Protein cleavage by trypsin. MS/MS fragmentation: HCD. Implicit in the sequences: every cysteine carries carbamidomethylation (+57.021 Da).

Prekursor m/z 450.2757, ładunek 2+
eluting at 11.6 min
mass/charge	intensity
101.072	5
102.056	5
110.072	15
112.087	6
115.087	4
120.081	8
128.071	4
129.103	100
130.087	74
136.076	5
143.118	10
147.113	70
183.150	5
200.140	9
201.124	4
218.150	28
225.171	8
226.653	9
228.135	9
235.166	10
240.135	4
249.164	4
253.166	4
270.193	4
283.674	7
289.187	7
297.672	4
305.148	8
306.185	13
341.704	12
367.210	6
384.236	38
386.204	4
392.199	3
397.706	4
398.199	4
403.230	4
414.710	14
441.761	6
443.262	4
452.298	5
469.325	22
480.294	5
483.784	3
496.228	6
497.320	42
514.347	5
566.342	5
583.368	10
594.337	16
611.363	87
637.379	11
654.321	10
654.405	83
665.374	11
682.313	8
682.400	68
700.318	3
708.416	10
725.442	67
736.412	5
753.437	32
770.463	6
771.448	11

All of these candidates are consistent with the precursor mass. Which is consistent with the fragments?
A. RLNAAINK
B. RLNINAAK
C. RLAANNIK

Pick B, RLNINAAK.

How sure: almost certain
Peaks accounted for:
* 129.103 = y1-H2O
* 611.363 = b5
* 654.405 = a6
* 130.087 = y1-NH3
* 147.113 = y1
* 682.400 = b6
* 725.442 = a7
* 497.320 = b4
* 384.236 = b3
* 753.437 = b7
* 218.150 = y2
* 469.325 = a4
* 594.337 = b5-NH3
* 306.185 = b5 2+
* 341.704 = b6 2+
* 665.374 = b6-NH3
* 583.368 = a5
* 200.140 = y2-H2O
* 228.135 = internal-LN
* 289.187 = y3
* 367.210 = b3-NH3
* 112.087 = immonium R-NH3
* 441.761 = parent-NH3 2+
* 736.412 = b7-NH3
* 480.294 = b4-NH3
* 249.164 = b4 2+
* 386.204 = y4-NH3
* 270.193 = b2
* 297.672 = b5-NH3 2+
* 403.230 = y4
* 201.124 = y2-NH3
* 253.166 = b2-NH3